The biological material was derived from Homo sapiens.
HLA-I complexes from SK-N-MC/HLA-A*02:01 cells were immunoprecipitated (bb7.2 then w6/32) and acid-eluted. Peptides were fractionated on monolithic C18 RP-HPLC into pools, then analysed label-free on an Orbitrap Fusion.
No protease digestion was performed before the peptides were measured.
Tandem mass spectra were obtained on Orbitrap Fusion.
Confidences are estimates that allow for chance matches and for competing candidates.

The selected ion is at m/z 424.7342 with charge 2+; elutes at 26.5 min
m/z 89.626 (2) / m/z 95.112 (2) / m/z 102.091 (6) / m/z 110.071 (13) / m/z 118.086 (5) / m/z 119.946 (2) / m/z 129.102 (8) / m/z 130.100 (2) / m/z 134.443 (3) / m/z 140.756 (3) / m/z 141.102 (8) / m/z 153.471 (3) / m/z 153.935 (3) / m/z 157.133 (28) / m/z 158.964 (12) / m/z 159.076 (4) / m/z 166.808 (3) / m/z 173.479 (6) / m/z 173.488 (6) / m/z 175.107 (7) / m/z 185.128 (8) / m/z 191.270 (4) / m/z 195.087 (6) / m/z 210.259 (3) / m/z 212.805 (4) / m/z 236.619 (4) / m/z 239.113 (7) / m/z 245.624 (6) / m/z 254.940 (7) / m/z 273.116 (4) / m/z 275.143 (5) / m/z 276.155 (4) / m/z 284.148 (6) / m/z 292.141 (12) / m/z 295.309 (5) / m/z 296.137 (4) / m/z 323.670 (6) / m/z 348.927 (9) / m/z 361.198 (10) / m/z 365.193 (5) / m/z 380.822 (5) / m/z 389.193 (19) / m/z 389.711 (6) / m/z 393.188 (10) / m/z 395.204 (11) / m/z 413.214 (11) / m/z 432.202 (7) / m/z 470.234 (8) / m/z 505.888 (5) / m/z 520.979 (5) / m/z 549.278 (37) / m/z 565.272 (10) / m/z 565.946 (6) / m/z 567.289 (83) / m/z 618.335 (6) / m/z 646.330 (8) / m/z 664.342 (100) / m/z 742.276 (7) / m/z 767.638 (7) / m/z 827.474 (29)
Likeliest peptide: IAPPGHTGV (confident)
PTMs: none | Monoisotopic mass: 847.4552 Da | Error: -1.6 ppm | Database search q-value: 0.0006 | Protein match: Probable E3 ubiquitin-protein ligase DTX2 (DTX2, Q86UW9) | Neutral mass: 847.454 Da | Order taken from the database: I1-A2
Fragment matches: 118.086 [y1+ +V], 175.107 [y2+ +G], 276.155 [y3+ +T], 413.214 [y4+ +H], 470.234 [y5+ +G], 567.289 [y6+ +P], 284.148 [y6++], 664.342 [y7+ +P], 185.128 [b2+ +IA], 395.204 [y4-H2O+], 549.278 [y6-H2O+], 275.143 [y6-H2O++], 646.330 [y7-H2O+], 323.670 [y7-H2O++], 157.133 [a2+], 159.076 [int TG], 195.087 [int GH], 239.113 [int HT], 292.141 [int PGH], 296.137 [int GHT], 389.193 [int PPGH], 393.188 [int PGHT], 110.071 [immonium H]